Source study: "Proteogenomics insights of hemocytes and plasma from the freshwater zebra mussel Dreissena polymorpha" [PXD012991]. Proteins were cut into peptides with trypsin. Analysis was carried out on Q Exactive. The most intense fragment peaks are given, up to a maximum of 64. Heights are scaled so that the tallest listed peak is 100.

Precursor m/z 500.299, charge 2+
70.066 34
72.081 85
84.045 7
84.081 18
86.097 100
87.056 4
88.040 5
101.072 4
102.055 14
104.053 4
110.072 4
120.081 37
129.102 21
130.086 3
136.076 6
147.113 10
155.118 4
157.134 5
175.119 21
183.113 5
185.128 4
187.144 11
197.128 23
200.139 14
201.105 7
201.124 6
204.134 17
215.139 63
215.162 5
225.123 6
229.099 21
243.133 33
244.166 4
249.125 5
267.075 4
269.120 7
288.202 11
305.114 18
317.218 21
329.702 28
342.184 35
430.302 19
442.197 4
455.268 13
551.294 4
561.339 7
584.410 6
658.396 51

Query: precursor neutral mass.
The expression (m/z − 1.00728) × 2 evaluates to 998.583 Da.

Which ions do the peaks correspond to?
70.07 → imm P
72.08 → imm V
84.05 → imm E-18
84.08 → imm K-17
86.10 → imm L/I
102.06 → a(1)
104.05 → imm M
129.10 → y(1)-18
130.09 → y(1)-17
147.11 → y(1)
197.13 → int. VP
201.11 → int. PM-28
204.13 → y(2)
215.14 → a(2)
225.12 → b(2)-18
229.10 → int. PM
243.13 → b(2)
317.22 → y(3)
329.70 → y(6)^2+
342.18 → int. PML
430.30 → y(4)
455.27 → int. PMLL
561.34 → y(5)
658.40 → y(6)

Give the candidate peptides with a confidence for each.
ELVPMLLGK
Confidence in the match: 0.99

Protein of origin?
GB1/RHD3-type G domain-containing protein (DPMN_096075, A0A9D4L928), residues 288 to 296.

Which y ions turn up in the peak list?
y1, y2, y3, y4, y5 and y6.

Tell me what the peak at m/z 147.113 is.
m/z 147.113 is y(1): the last residue (K), charge 1+.